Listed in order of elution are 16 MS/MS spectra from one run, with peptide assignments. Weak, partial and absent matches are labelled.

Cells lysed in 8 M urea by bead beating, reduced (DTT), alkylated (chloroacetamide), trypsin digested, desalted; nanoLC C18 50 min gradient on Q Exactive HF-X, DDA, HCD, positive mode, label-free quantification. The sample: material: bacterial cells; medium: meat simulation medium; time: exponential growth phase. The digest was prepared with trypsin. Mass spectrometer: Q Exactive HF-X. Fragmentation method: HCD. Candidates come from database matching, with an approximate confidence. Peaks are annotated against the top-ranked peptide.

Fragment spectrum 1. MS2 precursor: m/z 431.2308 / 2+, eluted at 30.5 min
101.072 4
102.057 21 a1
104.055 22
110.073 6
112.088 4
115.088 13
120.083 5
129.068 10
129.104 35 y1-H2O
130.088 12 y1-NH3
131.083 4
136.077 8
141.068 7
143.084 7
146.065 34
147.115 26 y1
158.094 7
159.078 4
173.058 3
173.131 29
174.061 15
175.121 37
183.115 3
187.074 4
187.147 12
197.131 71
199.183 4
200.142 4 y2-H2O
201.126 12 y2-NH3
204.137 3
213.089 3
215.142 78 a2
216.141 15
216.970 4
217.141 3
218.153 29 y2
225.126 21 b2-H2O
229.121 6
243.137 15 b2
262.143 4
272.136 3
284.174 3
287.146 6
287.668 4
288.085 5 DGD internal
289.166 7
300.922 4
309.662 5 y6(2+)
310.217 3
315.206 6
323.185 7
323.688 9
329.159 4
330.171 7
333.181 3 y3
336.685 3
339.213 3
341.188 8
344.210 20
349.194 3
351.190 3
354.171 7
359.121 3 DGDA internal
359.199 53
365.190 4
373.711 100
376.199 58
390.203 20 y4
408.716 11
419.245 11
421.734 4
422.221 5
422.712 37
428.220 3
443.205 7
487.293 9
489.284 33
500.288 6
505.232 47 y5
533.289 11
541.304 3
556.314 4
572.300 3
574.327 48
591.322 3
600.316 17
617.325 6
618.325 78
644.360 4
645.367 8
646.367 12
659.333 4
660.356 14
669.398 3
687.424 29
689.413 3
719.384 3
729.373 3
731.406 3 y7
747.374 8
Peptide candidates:
  ELIDGDAK isolated at M+1, probability 99%
Theoretical neutral mass: 859.4287 Da
Backbone bonds with an ion: 7 of 7

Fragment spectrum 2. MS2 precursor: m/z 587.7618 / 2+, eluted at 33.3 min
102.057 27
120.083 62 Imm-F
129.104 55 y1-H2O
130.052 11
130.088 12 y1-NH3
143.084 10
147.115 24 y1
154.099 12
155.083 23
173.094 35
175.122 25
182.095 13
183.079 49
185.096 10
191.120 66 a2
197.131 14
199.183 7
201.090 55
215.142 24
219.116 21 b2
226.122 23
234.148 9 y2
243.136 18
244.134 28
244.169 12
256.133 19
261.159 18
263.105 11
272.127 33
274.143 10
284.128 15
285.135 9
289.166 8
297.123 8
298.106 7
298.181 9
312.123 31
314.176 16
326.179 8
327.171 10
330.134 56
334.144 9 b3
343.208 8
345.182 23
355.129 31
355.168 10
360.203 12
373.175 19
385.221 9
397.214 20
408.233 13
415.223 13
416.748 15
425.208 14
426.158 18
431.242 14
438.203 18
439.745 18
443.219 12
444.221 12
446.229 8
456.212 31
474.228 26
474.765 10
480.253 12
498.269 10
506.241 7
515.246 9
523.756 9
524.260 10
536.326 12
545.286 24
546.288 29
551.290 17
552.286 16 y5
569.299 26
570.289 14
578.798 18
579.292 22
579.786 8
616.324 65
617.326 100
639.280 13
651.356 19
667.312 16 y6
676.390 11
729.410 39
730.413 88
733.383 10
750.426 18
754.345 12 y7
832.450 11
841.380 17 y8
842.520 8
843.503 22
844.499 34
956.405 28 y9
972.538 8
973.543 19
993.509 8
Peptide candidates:
  AFDSSN[Deamidated]GFNSK, probability 90%
Theoretical neutral mass: 1173.4938 Da
Backbone bonds with an ion: 7 of 10

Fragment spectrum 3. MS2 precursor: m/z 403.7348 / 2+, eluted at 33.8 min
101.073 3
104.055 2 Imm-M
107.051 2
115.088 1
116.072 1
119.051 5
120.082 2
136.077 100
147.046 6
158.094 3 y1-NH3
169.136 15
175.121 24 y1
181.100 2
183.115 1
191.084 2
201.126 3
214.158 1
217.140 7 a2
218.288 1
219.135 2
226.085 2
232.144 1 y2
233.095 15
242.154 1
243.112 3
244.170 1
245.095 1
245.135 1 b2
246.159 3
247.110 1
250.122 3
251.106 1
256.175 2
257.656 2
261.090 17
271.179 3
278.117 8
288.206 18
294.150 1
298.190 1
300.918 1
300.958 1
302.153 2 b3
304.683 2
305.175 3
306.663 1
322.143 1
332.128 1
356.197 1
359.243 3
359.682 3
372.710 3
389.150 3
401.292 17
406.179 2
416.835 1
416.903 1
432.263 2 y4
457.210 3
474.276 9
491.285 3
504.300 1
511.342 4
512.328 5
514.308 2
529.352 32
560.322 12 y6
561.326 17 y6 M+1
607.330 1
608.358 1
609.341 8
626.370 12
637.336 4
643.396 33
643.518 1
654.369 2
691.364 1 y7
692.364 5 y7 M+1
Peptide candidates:
  LMGAISGR isolated at M+2, probability 75%

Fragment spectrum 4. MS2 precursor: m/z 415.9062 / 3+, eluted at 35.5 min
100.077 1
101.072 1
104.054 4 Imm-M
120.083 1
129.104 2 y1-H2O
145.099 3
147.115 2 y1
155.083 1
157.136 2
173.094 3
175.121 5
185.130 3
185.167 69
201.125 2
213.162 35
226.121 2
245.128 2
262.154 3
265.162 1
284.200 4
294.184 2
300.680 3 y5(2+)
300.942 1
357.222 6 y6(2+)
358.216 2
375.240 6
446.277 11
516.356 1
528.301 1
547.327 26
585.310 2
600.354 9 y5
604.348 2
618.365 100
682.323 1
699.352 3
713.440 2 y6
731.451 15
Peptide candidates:
  GMKDVLPAERK isolated at M+2, probability 55%

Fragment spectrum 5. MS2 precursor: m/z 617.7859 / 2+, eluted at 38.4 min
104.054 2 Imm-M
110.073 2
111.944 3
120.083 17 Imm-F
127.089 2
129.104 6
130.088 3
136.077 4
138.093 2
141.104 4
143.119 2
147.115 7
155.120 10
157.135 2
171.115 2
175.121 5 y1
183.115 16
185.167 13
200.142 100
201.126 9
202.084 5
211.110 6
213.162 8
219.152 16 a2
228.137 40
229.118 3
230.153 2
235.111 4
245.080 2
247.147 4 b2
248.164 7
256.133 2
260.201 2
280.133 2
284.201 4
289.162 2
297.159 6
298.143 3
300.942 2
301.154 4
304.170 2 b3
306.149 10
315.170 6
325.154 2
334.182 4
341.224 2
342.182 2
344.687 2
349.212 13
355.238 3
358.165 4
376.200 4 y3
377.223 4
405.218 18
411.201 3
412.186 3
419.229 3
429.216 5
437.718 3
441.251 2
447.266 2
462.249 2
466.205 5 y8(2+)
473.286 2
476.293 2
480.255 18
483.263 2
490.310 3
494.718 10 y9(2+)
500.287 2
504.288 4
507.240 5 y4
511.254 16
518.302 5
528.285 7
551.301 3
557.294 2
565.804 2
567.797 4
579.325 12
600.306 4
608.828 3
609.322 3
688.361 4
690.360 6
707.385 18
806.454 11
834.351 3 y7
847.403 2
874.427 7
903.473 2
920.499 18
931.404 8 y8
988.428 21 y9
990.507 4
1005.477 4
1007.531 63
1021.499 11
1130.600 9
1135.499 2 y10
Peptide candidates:
  VFGPD[Dehydrated]ETMSNR, probability 15%
  VFGPDET[Dehydrated]MSNR, probability 15%
  VFGPDE[Dehydrated]TMSNR, probability 5%
Localization is not certain.

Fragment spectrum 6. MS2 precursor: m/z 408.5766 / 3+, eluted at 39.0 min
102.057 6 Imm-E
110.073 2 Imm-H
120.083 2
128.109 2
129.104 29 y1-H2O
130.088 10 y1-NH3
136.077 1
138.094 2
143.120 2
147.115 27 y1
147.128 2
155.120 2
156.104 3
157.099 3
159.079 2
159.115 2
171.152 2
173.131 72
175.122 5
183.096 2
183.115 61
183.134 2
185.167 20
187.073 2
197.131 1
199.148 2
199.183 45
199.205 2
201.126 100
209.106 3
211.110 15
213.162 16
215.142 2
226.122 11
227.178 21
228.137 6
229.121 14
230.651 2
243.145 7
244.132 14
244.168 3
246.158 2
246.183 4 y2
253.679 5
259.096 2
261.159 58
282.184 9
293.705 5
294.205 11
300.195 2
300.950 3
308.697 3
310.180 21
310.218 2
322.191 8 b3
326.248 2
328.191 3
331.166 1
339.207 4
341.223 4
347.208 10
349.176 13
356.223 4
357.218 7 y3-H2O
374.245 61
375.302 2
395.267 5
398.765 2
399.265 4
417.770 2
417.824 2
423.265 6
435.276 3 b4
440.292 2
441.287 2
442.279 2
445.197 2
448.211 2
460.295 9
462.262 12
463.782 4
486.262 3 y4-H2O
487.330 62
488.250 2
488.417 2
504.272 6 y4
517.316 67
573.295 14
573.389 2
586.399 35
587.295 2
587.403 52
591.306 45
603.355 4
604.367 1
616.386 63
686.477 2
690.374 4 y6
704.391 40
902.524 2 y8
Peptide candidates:
  IAHLVSVEEVK, probability 65%
  IAHLVVSEEVK, probability 15%
The order of two neighbouring residues is in doubt.

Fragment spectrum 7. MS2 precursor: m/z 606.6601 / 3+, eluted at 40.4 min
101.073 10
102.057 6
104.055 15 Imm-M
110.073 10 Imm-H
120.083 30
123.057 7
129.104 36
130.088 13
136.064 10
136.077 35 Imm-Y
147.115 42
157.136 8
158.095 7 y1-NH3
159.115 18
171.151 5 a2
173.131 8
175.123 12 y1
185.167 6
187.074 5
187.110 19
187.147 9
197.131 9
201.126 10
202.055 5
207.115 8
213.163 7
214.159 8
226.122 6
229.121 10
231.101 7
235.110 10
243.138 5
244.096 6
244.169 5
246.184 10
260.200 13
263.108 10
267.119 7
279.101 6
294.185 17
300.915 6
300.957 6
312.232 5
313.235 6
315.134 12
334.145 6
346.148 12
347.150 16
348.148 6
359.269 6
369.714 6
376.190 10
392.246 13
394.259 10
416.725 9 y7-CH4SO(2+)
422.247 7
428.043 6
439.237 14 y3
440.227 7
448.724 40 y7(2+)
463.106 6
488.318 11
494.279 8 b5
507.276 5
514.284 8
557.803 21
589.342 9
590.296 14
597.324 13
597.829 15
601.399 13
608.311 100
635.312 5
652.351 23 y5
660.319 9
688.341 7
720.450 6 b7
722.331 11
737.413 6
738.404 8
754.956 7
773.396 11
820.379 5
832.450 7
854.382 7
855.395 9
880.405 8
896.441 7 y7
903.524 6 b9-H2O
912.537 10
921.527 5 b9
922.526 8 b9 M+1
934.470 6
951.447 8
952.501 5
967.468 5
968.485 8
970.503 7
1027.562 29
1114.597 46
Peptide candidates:
  VVAHSILSNPM[Oxidation]NVTYR isolated at M+1, probability 65%

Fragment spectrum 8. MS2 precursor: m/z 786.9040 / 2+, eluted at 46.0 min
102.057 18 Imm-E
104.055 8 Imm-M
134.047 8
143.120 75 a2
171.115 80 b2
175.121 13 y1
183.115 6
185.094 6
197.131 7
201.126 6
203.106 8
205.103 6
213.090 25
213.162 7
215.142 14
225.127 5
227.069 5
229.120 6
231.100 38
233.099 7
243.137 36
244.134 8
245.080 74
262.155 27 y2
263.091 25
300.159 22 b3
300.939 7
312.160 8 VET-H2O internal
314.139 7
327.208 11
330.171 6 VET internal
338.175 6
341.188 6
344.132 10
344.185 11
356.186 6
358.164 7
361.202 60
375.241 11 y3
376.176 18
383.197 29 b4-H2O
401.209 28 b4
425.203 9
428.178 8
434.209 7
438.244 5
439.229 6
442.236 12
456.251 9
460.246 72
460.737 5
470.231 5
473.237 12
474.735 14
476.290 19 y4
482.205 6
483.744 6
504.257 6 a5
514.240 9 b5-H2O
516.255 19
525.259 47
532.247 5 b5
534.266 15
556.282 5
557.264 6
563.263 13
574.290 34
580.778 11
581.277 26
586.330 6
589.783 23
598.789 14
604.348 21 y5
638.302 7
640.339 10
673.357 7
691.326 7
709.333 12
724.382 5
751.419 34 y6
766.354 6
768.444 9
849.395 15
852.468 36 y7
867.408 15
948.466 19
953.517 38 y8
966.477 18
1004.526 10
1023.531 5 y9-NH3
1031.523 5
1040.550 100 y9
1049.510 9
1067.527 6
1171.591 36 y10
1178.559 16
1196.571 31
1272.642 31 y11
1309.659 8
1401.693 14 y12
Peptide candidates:
  AVETMSTTFQTISR isolated at M+1, probability 99%
Theoretical neutral mass: 1570.7661 Da
Backbone bonds with an ion: 12 of 13

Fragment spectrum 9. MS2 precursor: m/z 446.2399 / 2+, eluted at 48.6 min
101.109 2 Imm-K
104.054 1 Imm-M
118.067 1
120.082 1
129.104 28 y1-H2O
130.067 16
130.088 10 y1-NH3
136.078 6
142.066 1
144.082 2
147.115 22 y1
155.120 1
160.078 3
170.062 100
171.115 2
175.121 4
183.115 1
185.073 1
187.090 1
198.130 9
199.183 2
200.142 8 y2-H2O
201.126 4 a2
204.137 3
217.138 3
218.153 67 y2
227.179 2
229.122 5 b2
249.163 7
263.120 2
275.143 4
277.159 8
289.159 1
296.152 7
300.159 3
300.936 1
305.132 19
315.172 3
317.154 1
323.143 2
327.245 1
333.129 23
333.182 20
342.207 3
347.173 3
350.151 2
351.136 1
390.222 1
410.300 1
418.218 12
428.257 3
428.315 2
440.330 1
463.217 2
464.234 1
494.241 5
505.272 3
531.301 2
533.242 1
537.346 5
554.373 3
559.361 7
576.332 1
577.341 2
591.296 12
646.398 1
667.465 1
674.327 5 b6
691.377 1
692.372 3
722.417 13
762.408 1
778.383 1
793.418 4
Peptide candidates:
  Q[Deamidated]VGIQM[Oxidation]AK, probability 55%
  QVGIQ[Deamidated]M[Oxidation]AK, probability 10%
Localization is not certain.

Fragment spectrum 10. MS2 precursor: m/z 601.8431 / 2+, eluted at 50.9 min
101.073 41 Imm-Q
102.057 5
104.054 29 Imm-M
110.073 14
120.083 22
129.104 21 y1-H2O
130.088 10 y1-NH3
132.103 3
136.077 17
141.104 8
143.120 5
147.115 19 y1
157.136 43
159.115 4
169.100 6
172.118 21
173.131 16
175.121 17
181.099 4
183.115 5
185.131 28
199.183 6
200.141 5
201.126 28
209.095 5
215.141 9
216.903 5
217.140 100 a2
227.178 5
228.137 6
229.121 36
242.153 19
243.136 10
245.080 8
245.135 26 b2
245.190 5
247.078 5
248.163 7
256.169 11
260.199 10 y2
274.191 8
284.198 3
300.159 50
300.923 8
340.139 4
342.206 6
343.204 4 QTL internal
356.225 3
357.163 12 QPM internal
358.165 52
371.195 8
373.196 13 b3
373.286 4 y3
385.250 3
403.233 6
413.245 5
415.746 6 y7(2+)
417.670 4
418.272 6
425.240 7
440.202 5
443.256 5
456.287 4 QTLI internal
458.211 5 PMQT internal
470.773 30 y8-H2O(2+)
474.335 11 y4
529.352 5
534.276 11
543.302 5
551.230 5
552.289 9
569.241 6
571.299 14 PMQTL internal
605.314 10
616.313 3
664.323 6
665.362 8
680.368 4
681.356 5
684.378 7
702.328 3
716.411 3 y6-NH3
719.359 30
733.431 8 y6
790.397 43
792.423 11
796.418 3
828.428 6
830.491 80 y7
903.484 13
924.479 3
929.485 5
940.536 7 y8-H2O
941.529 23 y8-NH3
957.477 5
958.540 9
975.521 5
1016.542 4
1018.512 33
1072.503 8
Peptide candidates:
  MIQPMQTLIK, probability 99%
Theoretical neutral mass: 1201.6563 Da
Backbone bonds with an ion: 7 of 9

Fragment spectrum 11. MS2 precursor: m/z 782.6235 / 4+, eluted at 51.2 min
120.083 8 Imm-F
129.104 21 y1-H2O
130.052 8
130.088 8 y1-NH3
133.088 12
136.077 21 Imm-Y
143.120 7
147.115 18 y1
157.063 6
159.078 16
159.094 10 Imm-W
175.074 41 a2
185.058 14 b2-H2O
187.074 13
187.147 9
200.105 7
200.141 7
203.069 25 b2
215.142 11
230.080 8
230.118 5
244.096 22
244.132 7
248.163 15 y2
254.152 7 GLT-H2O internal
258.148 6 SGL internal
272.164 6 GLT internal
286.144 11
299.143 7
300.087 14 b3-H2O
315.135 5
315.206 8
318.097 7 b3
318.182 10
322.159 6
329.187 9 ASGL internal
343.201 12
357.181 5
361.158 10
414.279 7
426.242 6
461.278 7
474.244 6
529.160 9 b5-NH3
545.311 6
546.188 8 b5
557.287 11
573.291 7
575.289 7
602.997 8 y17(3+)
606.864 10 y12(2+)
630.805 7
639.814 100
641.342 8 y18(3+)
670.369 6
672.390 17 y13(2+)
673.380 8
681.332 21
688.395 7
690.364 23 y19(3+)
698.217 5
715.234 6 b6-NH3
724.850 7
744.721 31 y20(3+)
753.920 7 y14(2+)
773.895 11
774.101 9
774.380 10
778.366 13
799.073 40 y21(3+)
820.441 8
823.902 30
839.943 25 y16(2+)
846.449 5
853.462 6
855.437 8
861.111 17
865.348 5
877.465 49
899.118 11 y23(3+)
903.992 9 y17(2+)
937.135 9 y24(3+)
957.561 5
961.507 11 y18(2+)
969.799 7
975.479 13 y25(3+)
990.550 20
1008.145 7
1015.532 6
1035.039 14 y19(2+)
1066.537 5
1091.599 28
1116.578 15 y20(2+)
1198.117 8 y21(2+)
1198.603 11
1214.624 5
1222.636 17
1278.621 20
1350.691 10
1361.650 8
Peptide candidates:
  DSDNNWYYFDKDGYMVRPVQGASGLTK isolated at M+1, probability 99%
Theoretical neutral mass: 3125.4189 Da
Backbone bonds with an ion: 15 of 26

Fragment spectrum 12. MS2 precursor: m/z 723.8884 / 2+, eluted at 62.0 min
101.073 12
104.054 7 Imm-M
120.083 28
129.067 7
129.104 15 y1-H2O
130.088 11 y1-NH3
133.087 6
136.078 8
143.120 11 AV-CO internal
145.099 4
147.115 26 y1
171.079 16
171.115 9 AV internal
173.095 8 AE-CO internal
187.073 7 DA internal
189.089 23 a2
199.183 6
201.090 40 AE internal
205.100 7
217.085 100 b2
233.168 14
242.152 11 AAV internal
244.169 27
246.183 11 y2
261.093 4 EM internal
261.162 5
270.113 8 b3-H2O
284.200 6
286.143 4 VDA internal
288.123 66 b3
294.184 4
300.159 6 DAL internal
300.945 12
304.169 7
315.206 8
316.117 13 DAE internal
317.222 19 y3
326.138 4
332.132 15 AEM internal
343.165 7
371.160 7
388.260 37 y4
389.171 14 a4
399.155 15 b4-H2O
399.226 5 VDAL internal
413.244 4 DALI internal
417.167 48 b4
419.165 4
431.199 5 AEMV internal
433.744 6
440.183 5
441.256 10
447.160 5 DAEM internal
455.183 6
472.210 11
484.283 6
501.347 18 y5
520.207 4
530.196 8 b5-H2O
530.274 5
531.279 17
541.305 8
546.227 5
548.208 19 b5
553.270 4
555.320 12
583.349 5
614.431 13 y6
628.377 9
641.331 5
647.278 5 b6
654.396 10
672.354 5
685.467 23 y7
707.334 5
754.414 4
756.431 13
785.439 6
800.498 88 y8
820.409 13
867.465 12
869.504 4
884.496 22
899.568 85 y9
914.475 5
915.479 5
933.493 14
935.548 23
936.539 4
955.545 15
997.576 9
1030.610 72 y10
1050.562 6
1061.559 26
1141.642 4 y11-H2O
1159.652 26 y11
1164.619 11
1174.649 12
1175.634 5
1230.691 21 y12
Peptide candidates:
  TDAEMVDALIAAVK, probability 99%
Theoretical neutral mass: 1445.7436 Da
Backbone bonds with an ion: 12 of 13

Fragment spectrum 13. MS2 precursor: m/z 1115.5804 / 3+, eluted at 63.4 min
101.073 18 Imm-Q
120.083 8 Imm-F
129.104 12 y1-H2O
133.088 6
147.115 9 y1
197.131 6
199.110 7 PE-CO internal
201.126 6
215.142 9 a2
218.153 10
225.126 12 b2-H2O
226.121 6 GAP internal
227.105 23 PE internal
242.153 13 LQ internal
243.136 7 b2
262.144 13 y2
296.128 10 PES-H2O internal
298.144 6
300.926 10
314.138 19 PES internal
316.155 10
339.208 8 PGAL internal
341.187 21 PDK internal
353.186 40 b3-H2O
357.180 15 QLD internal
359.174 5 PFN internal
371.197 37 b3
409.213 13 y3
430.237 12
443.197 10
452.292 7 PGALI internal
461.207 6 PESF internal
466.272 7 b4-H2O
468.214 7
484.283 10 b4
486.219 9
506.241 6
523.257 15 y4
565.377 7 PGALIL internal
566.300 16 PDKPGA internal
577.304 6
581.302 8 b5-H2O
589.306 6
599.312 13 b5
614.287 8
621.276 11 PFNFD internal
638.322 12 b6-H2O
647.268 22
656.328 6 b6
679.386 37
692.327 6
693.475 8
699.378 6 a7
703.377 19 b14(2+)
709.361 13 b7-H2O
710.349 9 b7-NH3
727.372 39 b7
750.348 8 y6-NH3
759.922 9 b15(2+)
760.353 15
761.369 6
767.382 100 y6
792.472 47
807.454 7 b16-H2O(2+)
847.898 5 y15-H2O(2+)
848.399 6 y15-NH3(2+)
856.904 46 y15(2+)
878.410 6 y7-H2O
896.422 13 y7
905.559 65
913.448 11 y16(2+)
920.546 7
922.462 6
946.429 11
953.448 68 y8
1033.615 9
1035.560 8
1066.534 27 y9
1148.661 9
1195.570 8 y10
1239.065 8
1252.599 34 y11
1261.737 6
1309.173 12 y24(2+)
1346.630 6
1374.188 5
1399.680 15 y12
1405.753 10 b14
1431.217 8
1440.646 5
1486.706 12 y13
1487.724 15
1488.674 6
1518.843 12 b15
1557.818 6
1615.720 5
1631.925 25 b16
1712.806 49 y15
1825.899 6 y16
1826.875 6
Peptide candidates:
  ELQLDGAPDKPGALILPESFGEIGEPFNFDK isolated at M+1, probability 99%
Theoretical neutral mass: 3342.6660 Da
Backbone bonds with an ion: 21 of 30

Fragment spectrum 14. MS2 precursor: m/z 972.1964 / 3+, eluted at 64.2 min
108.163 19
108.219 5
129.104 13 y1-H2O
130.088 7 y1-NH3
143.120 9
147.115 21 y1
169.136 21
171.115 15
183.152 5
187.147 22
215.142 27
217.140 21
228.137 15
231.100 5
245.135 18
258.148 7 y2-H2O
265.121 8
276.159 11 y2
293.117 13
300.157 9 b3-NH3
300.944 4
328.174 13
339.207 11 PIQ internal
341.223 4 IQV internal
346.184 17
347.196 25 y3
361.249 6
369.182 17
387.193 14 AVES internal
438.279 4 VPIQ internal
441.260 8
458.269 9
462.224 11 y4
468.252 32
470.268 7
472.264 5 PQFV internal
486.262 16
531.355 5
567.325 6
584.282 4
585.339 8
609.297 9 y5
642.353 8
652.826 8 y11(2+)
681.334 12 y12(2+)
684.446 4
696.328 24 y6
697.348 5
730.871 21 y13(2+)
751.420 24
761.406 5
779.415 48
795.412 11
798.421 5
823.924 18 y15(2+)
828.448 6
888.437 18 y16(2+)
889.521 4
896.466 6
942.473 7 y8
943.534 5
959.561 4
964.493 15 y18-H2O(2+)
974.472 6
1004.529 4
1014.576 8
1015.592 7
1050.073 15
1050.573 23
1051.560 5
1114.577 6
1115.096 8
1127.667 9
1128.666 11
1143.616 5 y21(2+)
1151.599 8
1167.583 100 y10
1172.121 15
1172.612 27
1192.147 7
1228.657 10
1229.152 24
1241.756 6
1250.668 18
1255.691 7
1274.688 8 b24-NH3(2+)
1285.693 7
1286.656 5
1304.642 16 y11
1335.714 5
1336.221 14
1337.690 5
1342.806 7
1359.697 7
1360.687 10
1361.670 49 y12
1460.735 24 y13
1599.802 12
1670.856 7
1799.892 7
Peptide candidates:
  SKTIVPIQVAVESVVGHPQFVSFDAEK isolated at M+3, probability 70%
  SKTIVPIQ[Deamidated]VAVESVVGHPQFVSFDAEK isolated at M+2, probability 20%
The extra dalton could be deamidation or an isotope peak.

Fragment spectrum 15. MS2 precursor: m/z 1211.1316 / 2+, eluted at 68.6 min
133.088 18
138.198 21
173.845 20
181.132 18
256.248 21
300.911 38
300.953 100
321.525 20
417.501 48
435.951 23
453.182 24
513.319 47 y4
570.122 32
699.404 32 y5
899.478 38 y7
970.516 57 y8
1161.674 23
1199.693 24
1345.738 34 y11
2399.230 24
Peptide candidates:
  TMMSVGPQEILYVAAEWPIQR isolated at M+2, probability 90%
Theoretical neutral mass: 2418.2076 Da
Backbone bonds with an ion: 5 of 20

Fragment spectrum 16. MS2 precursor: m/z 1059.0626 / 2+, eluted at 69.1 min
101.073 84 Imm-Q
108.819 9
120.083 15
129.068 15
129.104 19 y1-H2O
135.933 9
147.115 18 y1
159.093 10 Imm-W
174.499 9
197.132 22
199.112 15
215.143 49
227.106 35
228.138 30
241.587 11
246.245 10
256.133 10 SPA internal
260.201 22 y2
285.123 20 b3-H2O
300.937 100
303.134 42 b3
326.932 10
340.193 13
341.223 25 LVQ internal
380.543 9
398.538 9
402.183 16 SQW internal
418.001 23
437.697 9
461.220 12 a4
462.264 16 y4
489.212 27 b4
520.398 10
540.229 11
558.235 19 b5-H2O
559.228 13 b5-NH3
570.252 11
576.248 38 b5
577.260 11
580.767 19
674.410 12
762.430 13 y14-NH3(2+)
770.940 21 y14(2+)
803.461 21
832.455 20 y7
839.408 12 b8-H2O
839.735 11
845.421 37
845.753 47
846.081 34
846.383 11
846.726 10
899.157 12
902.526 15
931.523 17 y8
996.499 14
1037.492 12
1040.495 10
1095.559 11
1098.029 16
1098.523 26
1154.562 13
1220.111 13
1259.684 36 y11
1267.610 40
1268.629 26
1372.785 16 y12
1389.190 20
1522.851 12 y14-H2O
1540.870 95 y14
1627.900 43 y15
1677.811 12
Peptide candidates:
  SSQWSPALNTLVQELSDLK isolated at M+1, probability 99%
Theoretical neutral mass: 2115.0848 Da
Backbone bonds with an ion: 10 of 18